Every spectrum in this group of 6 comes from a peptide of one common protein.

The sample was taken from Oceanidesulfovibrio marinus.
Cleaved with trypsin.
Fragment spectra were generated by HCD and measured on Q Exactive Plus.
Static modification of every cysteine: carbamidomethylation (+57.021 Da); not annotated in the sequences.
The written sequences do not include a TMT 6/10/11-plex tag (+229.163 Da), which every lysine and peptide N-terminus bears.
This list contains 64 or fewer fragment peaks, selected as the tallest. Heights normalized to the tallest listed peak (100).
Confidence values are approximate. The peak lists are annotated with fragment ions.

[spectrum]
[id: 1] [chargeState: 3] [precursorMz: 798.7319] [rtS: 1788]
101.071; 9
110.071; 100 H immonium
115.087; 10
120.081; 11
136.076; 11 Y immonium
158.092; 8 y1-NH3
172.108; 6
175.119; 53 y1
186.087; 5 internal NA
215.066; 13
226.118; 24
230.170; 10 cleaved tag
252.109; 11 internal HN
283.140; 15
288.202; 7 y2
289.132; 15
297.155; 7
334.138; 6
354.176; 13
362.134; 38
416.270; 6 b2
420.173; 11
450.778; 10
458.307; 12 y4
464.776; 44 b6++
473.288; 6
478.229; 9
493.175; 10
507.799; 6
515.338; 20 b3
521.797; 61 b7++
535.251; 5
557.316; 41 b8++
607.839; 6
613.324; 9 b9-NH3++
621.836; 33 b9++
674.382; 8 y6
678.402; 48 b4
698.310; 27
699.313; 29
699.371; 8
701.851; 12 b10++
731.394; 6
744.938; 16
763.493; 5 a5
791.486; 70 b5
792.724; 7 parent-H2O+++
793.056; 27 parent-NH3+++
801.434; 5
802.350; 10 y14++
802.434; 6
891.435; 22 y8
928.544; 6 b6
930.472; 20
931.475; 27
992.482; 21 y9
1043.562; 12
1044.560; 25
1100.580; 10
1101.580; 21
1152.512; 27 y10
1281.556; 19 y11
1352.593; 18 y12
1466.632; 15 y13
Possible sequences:
1) SVVYLHNAECTGCSEAVLR [0.99]

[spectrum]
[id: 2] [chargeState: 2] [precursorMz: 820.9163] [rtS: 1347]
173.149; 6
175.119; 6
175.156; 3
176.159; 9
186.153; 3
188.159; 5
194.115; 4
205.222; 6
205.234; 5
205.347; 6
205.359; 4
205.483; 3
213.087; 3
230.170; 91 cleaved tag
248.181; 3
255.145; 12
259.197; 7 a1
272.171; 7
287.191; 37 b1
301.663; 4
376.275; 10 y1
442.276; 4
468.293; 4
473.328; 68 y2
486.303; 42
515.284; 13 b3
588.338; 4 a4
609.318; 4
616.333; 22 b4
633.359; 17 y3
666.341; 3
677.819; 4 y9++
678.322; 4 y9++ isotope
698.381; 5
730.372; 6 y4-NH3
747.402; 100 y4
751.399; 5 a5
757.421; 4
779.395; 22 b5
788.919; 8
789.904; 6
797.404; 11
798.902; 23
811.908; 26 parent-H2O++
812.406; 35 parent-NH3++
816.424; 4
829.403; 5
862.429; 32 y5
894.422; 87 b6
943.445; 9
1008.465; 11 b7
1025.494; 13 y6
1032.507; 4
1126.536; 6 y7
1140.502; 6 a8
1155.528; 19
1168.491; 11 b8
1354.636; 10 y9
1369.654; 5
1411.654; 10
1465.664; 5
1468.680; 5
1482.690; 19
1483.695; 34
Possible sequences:
1) GPMTYN(deam)NCPK [0.99]

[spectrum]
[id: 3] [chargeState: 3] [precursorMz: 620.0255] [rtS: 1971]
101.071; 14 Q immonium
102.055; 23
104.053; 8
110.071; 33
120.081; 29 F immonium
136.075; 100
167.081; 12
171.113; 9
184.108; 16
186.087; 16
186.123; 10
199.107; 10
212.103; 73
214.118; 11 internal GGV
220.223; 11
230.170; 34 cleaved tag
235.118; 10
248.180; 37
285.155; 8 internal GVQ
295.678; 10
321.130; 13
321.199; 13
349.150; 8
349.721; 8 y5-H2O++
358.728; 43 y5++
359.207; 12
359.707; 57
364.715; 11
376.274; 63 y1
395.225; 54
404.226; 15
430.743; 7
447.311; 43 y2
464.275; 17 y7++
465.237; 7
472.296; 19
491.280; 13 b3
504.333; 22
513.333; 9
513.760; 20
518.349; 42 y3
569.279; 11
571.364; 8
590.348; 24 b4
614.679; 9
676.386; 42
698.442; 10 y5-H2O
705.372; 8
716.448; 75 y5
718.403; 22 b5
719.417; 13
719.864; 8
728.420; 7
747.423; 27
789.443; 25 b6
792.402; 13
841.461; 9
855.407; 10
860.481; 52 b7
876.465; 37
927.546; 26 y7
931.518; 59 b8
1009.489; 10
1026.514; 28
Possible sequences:
1) FGGVQAAAPNPTAAK [0.99]

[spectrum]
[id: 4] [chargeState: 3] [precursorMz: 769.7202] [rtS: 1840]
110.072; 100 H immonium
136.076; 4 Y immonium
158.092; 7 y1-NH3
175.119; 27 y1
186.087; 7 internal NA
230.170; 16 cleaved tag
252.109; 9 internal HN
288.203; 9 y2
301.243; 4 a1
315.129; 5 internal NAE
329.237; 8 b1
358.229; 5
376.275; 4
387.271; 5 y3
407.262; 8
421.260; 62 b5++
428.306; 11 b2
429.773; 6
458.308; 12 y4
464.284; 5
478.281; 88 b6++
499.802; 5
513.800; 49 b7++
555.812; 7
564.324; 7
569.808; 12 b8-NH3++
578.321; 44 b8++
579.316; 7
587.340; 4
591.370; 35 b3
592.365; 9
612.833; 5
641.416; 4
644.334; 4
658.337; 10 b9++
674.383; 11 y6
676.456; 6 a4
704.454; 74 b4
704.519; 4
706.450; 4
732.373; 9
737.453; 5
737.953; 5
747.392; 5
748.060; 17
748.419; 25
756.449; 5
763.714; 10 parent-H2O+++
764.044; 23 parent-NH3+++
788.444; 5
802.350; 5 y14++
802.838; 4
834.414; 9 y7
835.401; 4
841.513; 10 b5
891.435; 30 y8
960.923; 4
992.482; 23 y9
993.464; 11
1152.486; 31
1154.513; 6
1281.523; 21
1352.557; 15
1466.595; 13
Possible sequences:
1) VVYLHNAECTGCSEAVLR [0.99]

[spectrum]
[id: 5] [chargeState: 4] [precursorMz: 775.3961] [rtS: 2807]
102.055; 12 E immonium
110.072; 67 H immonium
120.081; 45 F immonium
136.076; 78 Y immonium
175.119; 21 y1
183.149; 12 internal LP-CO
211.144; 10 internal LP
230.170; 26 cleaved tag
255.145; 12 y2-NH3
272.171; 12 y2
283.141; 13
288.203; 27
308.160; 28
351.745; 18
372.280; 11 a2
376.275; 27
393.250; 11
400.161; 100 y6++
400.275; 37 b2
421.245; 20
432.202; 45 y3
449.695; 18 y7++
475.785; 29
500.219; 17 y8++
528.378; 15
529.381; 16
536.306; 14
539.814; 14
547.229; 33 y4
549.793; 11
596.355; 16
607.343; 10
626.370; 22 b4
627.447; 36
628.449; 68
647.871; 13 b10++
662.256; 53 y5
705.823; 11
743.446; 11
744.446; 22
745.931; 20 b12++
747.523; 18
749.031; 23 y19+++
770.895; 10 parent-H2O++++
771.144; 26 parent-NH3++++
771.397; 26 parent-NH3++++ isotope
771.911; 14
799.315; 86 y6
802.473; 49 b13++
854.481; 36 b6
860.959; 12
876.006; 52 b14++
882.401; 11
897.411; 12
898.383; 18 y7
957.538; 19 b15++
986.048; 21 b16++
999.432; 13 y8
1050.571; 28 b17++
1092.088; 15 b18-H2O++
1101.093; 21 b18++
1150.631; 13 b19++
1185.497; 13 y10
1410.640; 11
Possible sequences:
1) GLPELDGLNRPVLFYGETVHDN(deam)CPR [0.99]

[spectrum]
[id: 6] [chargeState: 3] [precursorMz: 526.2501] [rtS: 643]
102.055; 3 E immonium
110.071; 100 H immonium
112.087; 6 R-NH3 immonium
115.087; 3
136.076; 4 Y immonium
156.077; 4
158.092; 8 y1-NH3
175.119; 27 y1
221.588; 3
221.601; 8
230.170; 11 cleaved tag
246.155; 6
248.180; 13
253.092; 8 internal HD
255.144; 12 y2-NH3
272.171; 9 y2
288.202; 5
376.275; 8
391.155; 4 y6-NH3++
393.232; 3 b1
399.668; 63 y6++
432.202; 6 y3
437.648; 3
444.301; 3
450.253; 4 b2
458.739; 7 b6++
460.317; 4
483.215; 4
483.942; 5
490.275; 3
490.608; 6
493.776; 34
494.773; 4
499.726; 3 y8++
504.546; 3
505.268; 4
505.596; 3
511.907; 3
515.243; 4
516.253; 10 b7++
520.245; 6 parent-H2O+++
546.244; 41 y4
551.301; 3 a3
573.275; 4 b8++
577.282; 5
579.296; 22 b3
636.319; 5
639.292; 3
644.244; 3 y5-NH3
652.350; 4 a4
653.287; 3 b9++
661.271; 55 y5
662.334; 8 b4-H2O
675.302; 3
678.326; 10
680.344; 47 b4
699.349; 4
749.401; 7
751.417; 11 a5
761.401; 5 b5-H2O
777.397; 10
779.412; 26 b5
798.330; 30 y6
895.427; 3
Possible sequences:
1) YGETVHDNCPR [0.99]

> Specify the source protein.
cytochrome-c3 hydrogenase (DQK91_07030, A0A6P1ZIM3).

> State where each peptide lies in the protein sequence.
SVVYLHNAECTGCSEAVLR (58-76), VVYLHNAECTGCSEAVLR (59-76), FGGVQAAAPNPTAAK (165-179), GLPELDGLNRPVLFYGETVHDNCPR (216-240), YGETVHDNCPR (230-240), GPMTYNNCPK (271-280).

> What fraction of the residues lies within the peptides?
69 of 314 residues covered (22%).